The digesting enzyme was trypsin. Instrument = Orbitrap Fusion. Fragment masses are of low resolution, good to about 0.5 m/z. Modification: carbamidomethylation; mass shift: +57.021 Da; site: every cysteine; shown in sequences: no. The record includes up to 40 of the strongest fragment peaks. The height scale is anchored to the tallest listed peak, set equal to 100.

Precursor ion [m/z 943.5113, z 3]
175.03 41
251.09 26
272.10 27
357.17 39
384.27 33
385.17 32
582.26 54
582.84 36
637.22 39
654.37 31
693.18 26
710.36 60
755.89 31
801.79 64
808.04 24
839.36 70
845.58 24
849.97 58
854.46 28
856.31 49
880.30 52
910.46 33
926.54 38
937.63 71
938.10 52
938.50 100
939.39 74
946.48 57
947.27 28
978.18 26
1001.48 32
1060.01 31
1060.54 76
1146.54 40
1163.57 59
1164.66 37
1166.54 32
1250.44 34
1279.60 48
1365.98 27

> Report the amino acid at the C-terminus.
R, that is, arginine.

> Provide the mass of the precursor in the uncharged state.
With 1.00728 as the proton mass, (m/z − 1.00728) × 3 = 2827.512 Da.

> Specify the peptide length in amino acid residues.
A total of 25 residues.

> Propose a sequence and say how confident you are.
RDILPDEVPTNVSQTPVLSLPERPR (prob. 99%)

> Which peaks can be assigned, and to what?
[(938.50, "b8"), (1060.54, "y19 2+"), (939.39, "b8 13C"), (937.63, "parent-H2O 3+"), (839.36, "b7"), (710.36, "b6"), (1163.57, "y10"), (946.48, "y17 2+"), (582.26, "y10 2+"), (1279.60, "y23 2+ or b23 2+"), (175.03, "y1"), (357.17, "a3"), (1164.66, "y10 13C"), (1250.44, "b11"), (384.27, "y6 2+"), (1166.54, "y21 2+"), (654.37, "y5"), (854.46, "y7"), (272.10, "y2 or b2"), (693.18, "b6-NH3")]

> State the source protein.
NADH-quinone oxidoreductase subunit J (Tery_1577, Q115G7), residues 169 to 193.